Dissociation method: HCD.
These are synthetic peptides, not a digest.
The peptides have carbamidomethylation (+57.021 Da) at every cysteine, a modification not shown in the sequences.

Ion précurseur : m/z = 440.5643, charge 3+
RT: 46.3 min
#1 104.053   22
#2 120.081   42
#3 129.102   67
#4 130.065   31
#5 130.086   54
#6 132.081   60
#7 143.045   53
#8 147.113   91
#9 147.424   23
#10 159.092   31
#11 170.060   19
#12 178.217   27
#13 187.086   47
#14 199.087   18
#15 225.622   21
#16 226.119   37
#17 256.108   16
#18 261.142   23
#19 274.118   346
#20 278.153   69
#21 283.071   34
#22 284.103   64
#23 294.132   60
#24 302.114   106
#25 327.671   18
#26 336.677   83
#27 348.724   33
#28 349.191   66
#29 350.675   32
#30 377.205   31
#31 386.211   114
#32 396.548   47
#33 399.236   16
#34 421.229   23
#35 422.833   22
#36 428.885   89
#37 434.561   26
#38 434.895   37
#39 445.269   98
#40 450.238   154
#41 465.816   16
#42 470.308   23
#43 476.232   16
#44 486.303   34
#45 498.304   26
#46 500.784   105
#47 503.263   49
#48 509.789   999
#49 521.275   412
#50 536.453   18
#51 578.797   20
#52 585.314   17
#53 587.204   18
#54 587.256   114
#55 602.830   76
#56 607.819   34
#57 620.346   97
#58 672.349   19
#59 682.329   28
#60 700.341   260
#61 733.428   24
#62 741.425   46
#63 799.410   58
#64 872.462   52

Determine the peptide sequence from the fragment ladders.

The neutral mass is 1318.671 Da for the 3+ precursor at m/z 440.5643.

Beginning at water plus a proton (19.018), read the y ions from the C-terminus:
y1 147.113: +128.095 = K
y2 278.153: +131.040 = M
y3 349.191: +71.038 = A
y4 450.238: +101.047 = T
y5 521.275: +71.037 = A
y6 620.346: +99.071 = V
y7 733.428: +113.082 = L/I
From the final y ion to the whole peptide (MH+): 586.25 = residues not identified by this step

b-ion ladder, read starting at the N-terminus, from a single proton (1.007):
b2 302.114: +301.107 = possibly D + W
b4 587.256: +285.142 = possibly E + R, or V + W
b5 700.341: +113.085 = L/I
b6 799.410: +99.069 = V

From these steps alone: [gap 301.107][gap 285.142]LVATAMK. I and L are not distinguished.

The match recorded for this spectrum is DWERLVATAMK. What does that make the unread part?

DW weighs 301.106, for the gap of 301.107.
ER weighs 285.144, for the gap of 285.142.
The whole peptide comes to 1318.670 Da, against 1318.671 measured.

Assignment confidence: confident, 99%
Peaks accounted for:
104.053	immonium M
129.102	y1-18
130.086	y1-17
147.113	y1
159.092	immonium W
225.622	y4^2
261.142	y5^2
274.118	a2
278.153	y2
284.103	b2-18
294.132	b4^2
302.114	b2
349.191	y3
350.675	b5^2
399.236	internal ERL
434.561	precursor-18^3
434.895	precursor-18^3 13C
445.269	y8^2
450.238	y4
498.304	internal ERLV
500.784	y9-18^2
503.263	y5-18
509.789	y9^2
521.275	y5
585.314	internal WERL
587.256	b4
602.830	y10^2
620.346	y6
672.349	a5
682.329	b5-18
700.341	b5
733.428	y7
799.410	b6